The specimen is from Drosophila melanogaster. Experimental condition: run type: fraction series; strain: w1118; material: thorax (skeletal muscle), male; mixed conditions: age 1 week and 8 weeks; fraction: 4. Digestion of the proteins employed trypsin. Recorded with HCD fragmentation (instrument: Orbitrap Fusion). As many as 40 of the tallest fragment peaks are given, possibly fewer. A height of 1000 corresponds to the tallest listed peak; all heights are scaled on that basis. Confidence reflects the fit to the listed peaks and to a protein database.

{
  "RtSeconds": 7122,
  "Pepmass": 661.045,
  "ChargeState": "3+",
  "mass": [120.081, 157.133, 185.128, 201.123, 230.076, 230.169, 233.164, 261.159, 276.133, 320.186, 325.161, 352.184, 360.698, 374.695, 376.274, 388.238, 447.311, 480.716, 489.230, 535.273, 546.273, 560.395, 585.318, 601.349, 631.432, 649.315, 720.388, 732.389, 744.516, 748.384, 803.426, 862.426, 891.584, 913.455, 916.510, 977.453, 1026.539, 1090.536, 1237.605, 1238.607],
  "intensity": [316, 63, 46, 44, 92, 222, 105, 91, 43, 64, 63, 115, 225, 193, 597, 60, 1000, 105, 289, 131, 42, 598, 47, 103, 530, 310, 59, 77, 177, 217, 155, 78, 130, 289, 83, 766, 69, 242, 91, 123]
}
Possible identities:
1. [TMT6plex]-TGM[Oxidation]NVNDIFLAIAK[TMT6plex] | firm, 99%
Modified residues: a TMT 6/10/11-plex tag on the N-terminus, oxidation on M3 and a TMT 6/10/11-plex tag on K14 | Chemical formula: C83[13C]8H151N19[15N]2O25S | Monoisotopic mass: 1980.1120 Da | Explained intensity: 80% | Backbone bonds with an ion: 12 of 13 | Species: Drosophila melanogaster | Measured neutral mass: 1980.113 Da
Annotation: {"F immonium": 120.081, "int LA-28": 157.133, "int LA": 185.128, "int ND": 230.076, "tag ion": 230.169, "int IF-28": 233.164, "int IF": 261.159, "y1": 376.274, "b2": 388.238, "y2": 447.311, "b3": 535.273, "y3": 560.395, "b4-64": 585.318, "y4": 631.432, "b4": 649.315, "a5": 720.388, "y5": 744.516, "b5": 748.384, "b6": 862.426, "y6": 891.584, "b7-64": 913.455, "b7": 977.453, "b8-64": 1026.539, "b8": 1090.536, "b9": 1237.605, "b9 13C": 1238.607}